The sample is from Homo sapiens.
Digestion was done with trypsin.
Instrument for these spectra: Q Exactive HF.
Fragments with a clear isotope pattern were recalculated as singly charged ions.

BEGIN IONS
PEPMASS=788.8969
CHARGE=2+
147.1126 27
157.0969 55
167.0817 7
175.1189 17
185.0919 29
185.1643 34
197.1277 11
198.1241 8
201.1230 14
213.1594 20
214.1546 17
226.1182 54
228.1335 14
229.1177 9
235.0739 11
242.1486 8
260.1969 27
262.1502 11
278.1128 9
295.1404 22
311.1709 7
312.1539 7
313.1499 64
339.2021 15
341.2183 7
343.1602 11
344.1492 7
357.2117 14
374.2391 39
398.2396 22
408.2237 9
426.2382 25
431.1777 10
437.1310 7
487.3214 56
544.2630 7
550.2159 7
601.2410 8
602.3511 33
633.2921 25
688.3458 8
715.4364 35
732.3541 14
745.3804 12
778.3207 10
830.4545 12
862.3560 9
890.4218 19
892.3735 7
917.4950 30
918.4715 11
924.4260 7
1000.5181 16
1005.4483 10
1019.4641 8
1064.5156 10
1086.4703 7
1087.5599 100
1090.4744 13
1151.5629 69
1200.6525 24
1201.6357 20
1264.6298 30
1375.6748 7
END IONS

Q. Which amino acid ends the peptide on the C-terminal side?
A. K = lysine.

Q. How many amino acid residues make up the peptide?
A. It has 14 residues.

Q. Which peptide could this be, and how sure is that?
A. SPQISM(ox)SDIDLNLK [confident, 99%]

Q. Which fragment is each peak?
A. 147.1126 y1+ | 260.1969 y2+ | 374.2391 y3+ | 487.3214 y4+ | 602.3511 y5+ | 715.4364 y6+ | 830.4545 y7+ | 917.4950 y8+ | 1064.5156 y9+ | 1151.5629 y10+ | 1264.6298 y11+ | 745.3804 y13++ | 185.0919 b2+ | 313.1499 b3+ | 426.2382 b4+ | 862.3560 b8+ | 1090.4744 b10+ | 357.2117 y3-NH3+ | 1087.5599 y10-CH4SO+ | 1200.6525 y11-CH4SO+ | 1375.6748 y12-NH3+ | 688.3458 y12-NH3++ | 167.0817 b2-H2O+ | 295.1404 b3-H2O+ | 408.2237 b4-H2O+ | 157.0969 a2+ | 398.2396 a4+ | 198.1241 internal PQ-CO | 201.1230 internal IS | 214.1546 internal QI-CO | 226.1182 internal PQ | 228.1335 internal LN | 229.1177 internal DI | 235.0739 internal SM(ox) | 242.1486 internal QI | 339.2021 internal PQI | 341.2183 internal LNL | 343.1602 internal DLN | 431.1777 internal SDID | 437.1310 internal SM(ox)SD

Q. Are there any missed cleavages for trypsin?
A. None were missed.

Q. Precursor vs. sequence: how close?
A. That is an error of -1.4 ppm, since the calculated m/z is 788.8980.